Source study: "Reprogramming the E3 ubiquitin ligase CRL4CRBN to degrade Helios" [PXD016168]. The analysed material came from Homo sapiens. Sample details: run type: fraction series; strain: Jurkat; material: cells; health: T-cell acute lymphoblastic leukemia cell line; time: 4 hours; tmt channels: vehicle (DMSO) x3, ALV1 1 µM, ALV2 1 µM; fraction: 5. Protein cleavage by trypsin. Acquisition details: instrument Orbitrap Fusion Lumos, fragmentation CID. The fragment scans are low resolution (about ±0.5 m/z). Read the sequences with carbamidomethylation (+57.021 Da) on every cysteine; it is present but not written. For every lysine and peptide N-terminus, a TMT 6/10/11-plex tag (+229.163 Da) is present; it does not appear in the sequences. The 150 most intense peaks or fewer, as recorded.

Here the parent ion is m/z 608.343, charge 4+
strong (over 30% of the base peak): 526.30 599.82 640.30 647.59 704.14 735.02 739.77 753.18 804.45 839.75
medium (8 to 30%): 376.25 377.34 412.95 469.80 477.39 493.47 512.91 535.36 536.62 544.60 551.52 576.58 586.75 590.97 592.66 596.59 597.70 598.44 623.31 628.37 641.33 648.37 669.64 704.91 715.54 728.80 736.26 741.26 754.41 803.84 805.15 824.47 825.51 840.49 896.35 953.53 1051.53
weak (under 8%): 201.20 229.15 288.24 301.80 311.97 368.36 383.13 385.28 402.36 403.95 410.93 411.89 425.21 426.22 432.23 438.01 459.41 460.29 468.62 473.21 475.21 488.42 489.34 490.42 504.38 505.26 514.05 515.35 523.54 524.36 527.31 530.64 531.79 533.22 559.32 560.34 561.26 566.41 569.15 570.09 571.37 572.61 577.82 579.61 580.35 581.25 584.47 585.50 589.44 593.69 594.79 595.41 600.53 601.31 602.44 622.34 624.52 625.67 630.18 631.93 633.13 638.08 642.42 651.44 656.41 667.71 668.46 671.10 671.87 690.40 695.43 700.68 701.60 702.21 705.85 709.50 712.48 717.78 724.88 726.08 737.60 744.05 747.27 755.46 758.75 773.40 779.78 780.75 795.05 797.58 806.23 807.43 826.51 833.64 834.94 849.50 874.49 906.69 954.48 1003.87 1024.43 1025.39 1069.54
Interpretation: SGRPPFPPEVLAEALNTHLR, high
Modifications: only the fixed ones; Calculated mass: 2429.3382 Da; Share of listed intensity explained: 35%; Bonds covered: 9 of 19; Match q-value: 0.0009; From protein: tRNA pseudouridine synthase-like 1 (PUSL1, Q8N0Z8); Location: 84-103; Measured neutral mass: 2429.343 Da
Matched peaks:
288.24: y2
412.95: y7²⁺ or y11³⁺
425.21: y3
477.39: y8²⁺
512.91: y9²⁺
526.30: y4
527.31: y4 isotope
623.31: y5-NH3
640.30: y5
647.59: b10²⁺
704.14: b11²⁺
739.77: b12²⁺
753.18: y6 or b19³⁺
803.84: b13²⁺
824.47: y7
839.75: b14²⁺
896.35: b15²⁺
953.53: y8
954.48: y8 isotope